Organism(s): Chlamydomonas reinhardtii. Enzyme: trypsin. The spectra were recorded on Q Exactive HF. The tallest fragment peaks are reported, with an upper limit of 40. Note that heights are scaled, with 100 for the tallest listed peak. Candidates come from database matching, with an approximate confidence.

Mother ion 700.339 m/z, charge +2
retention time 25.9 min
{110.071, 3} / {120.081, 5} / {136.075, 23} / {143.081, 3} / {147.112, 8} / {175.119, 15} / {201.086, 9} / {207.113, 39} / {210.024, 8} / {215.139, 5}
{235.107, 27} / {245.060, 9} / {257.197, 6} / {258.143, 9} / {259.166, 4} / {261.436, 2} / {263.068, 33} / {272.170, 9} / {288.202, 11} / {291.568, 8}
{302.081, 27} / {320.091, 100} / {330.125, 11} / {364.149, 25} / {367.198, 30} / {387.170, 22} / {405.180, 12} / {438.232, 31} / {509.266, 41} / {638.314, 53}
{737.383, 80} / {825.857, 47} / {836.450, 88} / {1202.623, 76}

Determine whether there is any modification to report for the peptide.
None to report.

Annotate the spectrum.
{"y1+": 147.112, "y3+": 367.198, "y4+": 438.232, "y5+": 509.266, "y6+": 638.314, "y7+": 737.383, "y8+": 836.450, "b2+": 235.107, "b3+": 364.149, "a2+": 207.113, "int AA": 143.081, "int EA": 201.086, "imm. Y": 136.075}

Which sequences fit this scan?
AYEAEVVEAAGYK (confidence 99%)